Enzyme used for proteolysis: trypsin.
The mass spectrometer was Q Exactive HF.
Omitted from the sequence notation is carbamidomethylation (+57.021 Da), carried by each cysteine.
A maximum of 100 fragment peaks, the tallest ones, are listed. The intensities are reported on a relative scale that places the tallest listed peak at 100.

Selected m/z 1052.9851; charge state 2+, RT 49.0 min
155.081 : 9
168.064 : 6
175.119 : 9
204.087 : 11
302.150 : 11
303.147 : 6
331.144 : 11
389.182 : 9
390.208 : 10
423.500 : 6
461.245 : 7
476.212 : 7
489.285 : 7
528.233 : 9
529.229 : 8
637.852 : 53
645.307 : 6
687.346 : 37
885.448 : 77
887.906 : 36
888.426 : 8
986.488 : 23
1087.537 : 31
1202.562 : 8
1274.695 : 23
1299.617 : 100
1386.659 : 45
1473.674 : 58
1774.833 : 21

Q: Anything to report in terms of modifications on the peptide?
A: No, nothing to report.

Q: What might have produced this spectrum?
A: LGCPGFSSPDTTPTPEAGASR
Reliability: 99%
Next best: none close

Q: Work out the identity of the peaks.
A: 155.081 PG internal | 175.119 y1 | 302.150 PGF internal | 303.147 a3 | 331.144 b3 | 389.182 PGFS internal | 390.208 y4 | 461.245 y5 | 476.212 PGFSS internal | 687.346 y7 | 885.448 y9 | 887.906 y18++ | 986.488 y10 | 1087.537 y11 | 1202.562 y12 | 1299.617 y13 | 1386.659 y14 | 1473.674 y15 | 1774.833 y18

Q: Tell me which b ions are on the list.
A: b3.

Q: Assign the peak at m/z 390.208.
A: The ion y4 accounts for m/z 390.208: the last 4 residues (GASR), charge 1+.

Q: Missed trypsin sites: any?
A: Zero missed sites.

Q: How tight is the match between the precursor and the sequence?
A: The deviation from the calculated m/z of 1052.9838 is +1.2 ppm.